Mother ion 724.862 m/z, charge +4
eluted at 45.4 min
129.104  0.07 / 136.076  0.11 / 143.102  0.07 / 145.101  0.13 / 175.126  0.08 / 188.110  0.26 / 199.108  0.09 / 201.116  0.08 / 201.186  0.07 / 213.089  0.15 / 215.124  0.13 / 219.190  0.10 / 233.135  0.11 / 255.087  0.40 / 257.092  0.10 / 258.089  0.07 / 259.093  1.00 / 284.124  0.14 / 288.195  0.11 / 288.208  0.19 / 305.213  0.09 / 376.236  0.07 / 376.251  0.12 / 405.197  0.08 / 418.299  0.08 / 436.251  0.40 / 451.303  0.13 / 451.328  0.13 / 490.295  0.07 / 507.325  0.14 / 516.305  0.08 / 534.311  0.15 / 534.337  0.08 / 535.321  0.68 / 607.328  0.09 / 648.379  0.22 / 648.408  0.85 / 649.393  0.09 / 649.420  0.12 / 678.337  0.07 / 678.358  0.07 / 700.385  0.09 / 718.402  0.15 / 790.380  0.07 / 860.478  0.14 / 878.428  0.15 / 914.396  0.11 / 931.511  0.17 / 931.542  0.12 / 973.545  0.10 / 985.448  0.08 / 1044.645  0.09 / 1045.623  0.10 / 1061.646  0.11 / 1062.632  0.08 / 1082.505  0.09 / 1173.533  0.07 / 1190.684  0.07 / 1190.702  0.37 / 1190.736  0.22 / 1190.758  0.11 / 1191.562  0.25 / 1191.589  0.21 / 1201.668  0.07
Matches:
1) (itraq8)-AGTPSPTGFVMNLQPSEAEAGFDIR, probability 0.90
Chemical formula: C120[13C]7H198N33[15N]O41S
Monoisotopic mass: 2895.4380 Da
Bond coverage: 8 of 24
Order taken from the database: G2-T3, P4-S5, P6-Q14, P15-E17, A18-E19, G21-D23, I24-R25
Peak assignments: 288.208 -> y2 | 305.213 -> whole tag | 376.251 -> b1 | 516.305 -> b3-H2O | 534.311 -> b3 | 607.328 -> y5 | 678.358 -> y6 | 700.385 -> b5-H2O | 718.402 -> b5 | 790.380 -> y7-NH3 | 878.428 -> y8 | 1173.533 -> y11-H2O | 1191.562 -> y11 | 1201.668 -> b10-H2O

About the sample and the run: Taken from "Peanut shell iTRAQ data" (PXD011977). The sample material stems from Arachis hypogaea. The sample: run type: fraction series; material: shell; extract: high-pH reversed-phase peptide fraction; itraq channels: mixed treatment conditions. The peptides come from proteins digested with trypsin. The instrument was TripleTOF 5600.